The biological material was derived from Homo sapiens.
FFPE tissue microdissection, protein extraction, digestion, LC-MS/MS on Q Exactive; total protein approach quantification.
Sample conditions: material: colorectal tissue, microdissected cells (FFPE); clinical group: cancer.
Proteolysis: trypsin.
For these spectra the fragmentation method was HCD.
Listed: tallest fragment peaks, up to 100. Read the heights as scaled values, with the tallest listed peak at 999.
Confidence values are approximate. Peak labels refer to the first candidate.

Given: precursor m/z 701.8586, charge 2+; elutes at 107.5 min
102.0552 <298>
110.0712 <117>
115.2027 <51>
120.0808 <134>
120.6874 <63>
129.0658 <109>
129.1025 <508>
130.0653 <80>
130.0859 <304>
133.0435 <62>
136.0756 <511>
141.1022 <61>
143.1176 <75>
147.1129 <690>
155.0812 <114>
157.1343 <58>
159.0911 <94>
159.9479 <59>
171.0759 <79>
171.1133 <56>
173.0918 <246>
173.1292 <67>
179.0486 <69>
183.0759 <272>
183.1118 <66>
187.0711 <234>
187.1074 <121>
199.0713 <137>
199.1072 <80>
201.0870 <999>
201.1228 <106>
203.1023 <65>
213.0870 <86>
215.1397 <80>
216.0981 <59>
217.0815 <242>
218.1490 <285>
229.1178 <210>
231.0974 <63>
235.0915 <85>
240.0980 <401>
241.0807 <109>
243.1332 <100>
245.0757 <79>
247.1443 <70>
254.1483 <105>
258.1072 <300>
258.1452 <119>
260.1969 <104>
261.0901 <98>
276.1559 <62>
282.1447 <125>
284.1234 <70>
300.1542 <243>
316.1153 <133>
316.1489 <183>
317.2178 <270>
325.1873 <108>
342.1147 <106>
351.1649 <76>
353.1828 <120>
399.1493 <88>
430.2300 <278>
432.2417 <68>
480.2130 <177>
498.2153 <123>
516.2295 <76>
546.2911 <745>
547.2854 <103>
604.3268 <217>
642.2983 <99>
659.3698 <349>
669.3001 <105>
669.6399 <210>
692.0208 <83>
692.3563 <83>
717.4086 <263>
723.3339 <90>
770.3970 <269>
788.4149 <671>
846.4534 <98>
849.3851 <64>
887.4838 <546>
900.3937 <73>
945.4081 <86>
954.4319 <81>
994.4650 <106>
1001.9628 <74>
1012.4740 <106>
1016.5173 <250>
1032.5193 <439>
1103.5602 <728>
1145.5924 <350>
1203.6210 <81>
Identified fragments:
m/z 147.1129: y1
m/z 260.1969: y2
m/z 317.2178: y3
m/z 432.2417: y4
m/z 546.2911: y6
m/z 659.3698: y7
m/z 788.4149: y8
m/z 887.4838: y9
m/z 1016.5173: y10
m/z 1103.5602: y11
m/z 201.0870: b2
m/z 300.1542: b3
m/z 516.2295: b5
m/z 129.1025: y1-H2O
m/z 130.0859: y1-NH3
m/z 770.3970: y8-H2O
m/z 183.0759: b2-H2O
m/z 282.1447: b3-H2O
m/z 498.2153: b5-H2O
m/z 102.0552: a1
m/z 173.0918: a2
m/z 143.1176: int. AV-CO
m/z 171.1133: int. AV
m/z 187.1074: int. VS
m/z 199.0713: int. SE-H2O
m/z 201.1228: int. EV-CO
m/z 215.1397: int. EL-CO
m/z 217.0815: int. SE
m/z 229.1178: int. EV
m/z 243.1332: int. EL
m/z 258.1452: int. AVS
m/z 316.1489: int. VSE
Likeliest peptide: EAVSEVELGGN(+0.98)GLK
Confidence in the match: secure
Modifications: deamidation on N11
Formula: C59H99N15O24
Cleavages seen: 11 of 13
Source protein: Microtubule cross-linking factor 2 (MTCL2, O94964)
Measured neutral mass: 1401.703 Da